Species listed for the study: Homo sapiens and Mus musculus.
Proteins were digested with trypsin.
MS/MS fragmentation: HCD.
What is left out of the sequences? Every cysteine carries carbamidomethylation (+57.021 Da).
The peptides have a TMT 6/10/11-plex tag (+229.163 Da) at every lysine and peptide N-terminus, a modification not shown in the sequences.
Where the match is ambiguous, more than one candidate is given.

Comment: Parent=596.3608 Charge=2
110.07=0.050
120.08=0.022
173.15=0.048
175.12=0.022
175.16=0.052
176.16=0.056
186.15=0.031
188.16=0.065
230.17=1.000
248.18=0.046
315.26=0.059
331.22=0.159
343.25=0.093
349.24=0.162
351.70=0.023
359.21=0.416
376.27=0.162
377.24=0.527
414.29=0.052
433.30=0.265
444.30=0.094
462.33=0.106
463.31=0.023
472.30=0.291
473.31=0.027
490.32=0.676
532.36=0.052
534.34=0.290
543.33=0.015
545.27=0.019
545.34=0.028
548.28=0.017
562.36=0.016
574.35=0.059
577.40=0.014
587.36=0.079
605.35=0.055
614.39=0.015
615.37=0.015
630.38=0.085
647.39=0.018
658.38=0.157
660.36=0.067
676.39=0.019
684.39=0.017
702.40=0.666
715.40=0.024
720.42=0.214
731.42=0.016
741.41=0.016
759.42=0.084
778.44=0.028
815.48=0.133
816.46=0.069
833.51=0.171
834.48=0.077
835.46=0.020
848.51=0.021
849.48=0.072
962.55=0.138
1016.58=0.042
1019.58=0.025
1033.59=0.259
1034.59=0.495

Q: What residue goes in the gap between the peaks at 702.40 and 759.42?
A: The difference is 57.02, which corresponds to glycine (G), residue mass 57.02.

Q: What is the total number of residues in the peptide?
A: The peptide is 7 residues long.

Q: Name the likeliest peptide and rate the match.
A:
- FLPDGGK (prob. 0.98)

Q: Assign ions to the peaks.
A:
120.08: imm. F
230.17: whole tag
349.24: a1
351.70: y5²⁺
376.27: y1
377.24: b1
433.30: y2
462.33: a2
490.32: b2
587.36: parent-H2O²⁺
605.35: y4
684.39: b4-H2O
702.40: b4
731.42: a5
741.41: b5-H2O
759.42: b5
815.48: y6

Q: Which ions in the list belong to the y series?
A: y1, y2, y4, y5 and y6.